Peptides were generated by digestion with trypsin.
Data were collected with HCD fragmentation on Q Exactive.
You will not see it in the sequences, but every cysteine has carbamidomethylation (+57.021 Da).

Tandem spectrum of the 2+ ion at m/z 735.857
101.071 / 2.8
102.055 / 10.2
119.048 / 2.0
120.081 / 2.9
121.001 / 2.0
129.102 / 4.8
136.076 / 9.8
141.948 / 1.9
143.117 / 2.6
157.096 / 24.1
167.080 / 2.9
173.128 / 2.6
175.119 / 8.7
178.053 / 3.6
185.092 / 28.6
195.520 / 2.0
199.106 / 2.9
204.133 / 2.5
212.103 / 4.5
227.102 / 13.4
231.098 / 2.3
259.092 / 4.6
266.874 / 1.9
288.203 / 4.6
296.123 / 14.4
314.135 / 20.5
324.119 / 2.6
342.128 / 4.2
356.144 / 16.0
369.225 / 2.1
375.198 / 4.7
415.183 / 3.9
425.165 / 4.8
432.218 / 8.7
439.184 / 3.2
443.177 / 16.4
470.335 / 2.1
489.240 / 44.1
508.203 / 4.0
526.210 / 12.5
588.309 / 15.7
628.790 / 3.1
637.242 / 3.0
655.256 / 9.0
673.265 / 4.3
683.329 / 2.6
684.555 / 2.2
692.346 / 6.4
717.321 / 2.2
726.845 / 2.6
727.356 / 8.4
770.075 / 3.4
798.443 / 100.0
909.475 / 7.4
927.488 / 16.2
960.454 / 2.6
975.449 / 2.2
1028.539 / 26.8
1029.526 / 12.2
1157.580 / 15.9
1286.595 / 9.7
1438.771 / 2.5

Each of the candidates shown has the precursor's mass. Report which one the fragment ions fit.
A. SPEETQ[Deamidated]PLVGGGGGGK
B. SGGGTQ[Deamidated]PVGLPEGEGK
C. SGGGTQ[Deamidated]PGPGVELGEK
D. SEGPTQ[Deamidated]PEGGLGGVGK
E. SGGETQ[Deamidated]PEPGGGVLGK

A; SPEETQ[Deamidated]PLVGGGGGGK. The counts of b and y ions that match are 14 for A, 2 for B, 1 for C, 2 for D and 2 for E.

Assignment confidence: 99%
Annotation: 798.443 -> y10; 489.240 -> y7; 185.092 -> b2; 1028.539 -> y12; 157.096 -> a2; 314.135 -> b3; 443.177 -> b4; 927.488 -> y11; 356.144 -> int(PEE); 1157.580 -> y13; 588.309 -> y8; 296.123 -> b3-H2O; 227.102 -> int(PE); 526.210 -> b5-H2O; 102.055 -> immonium E; 655.256 -> b6-H2O; 432.218 -> y6; 692.346 -> y15 2+; 425.165 -> b4-H2O; 129.102 -> y1-H2O; 375.198 -> y5; 259.092 -> int(EE); 673.265 -> b6; 415.183 -> a4; 167.080 -> b2-H2O; 199.106 -> int(PE-CO); 683.329 -> y15-H2O 2+; 726.845 -> precursor-H2O 2+; 204.133 -> y2; 231.098 -> int(ET)